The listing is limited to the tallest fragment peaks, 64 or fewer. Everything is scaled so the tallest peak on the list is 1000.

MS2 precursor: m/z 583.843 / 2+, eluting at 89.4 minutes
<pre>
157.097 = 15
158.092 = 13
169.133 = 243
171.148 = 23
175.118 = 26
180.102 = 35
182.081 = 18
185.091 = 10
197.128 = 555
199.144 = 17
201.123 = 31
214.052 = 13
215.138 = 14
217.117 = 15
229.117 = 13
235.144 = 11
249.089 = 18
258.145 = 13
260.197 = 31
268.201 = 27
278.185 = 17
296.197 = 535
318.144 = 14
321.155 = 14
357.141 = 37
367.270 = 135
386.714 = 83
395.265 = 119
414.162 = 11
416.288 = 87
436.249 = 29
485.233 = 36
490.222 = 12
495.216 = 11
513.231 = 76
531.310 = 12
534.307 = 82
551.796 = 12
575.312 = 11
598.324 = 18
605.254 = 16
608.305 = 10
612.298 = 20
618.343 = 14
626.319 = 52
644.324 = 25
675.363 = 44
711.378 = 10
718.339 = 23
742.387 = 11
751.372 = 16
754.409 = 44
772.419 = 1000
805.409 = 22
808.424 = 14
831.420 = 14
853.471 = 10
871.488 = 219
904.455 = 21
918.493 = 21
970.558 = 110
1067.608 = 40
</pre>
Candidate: VPVVPGSDGVLK
Certainty: 0.99
Mods: none; Formula: C53H91N13O16; Share of listed intensity explained: 85%; From protein: Pyruvate carboxylase n-terminal domain (pycB, O67483); Protein's organism: Aquifex aeolicus; Neutral mass: 1165.671 Da; Termini: one end was not made by the enzyme
Labelled peaks: 157.10 (int. GV); 169.13 (a(2)); 171.15 (int. VV-CO); 197.13 (b(2)); 199.14 (int. VV); 260.20 (y(2)); 268.20 (a(3)); 278.19 (b(3)-H2O); 296.20 (b(3)); 357.14 (int. PGSD); 367.27 (a(4)); 386.71 (y(8) 2+); 395.27 (b(4)); 414.16 (int. PGSDG); 416.29 (y(4)); 436.25 (y(9) 2+); 513.23 (int. PGSDGV); 531.31 (y(5)); 534.31 (y(11) 2+); 618.34 (y(6)); 675.36 (y(7)); 754.41 (y(8)-H2O); 772.42 (y(8)); 808.42 (b(9)); 853.47 (y(9)-H2O); 871.49 (y(9)); 970.56 (y(10)); 1067.61 (y(11))

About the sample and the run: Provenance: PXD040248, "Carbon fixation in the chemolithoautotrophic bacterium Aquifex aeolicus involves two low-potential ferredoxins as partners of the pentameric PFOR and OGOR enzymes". Species: Aquifex aeolicus. The sample: strain: VF5; material: cells; medium: SME mineral medium with thiosulfate under H2/CO2; time: late exponential phase; extract: total protein extract (5% SDS), S-Trap digestion. The sample was digested using trypsin. Instrument used: Q Exactive. Fragmentation used: HCD.